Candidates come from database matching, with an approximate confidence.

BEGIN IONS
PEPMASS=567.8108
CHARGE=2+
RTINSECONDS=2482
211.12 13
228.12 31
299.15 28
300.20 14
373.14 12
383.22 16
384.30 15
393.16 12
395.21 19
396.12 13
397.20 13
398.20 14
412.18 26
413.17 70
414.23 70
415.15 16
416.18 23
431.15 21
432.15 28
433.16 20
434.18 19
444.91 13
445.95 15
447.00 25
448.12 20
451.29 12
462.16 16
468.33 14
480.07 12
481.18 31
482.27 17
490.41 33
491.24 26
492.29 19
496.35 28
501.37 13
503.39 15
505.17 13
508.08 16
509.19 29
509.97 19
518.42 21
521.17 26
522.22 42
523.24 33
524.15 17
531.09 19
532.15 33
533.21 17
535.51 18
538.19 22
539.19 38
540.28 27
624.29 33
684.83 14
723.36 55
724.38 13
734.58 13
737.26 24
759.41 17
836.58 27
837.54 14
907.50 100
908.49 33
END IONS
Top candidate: VQALVQFDSK 99%
Theoretical neutral mass: 1133.6081 Da; Mass error: -0.9 ppm; Matched intensity: 29%; Bond coverage: 6 of 9; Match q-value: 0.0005; Protein match: RNA-binding protein (TCDM_05647, V5BDL5)
Peak identities: 496.35 y(4)+, 624.29 y(5)+, 723.36 y(6)+, 836.58 y(7)+, 907.50 y(8)+, 518.42 y(9)++, 228.12 b(2)+, 299.15 b(3)+, 412.18 b(4)+, 211.12 b(2)-NH3+, 395.21 b(4)-NH3+, 724.38 y(6)+ isotope, 837.54 y(7)+ isotope, 908.49 y(8)+ isotope

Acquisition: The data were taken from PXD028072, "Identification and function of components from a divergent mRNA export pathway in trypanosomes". The biological material was derived from Trypanosoma cruzi Dm28c. Affinity-purified proteins were run into 4–12% NuPAGE gel, silver-stained, excised and digested in-gel with trypsin; peptides were analysed by nano LC-MS/MS on C18 with an Orbitrap (data-dependent CID). Digestion was done with trypsin. Spectra from LTQ Orbitrap XL ETD. Low-resolution MS/MS; allow 0.5 m/z on fragment masses.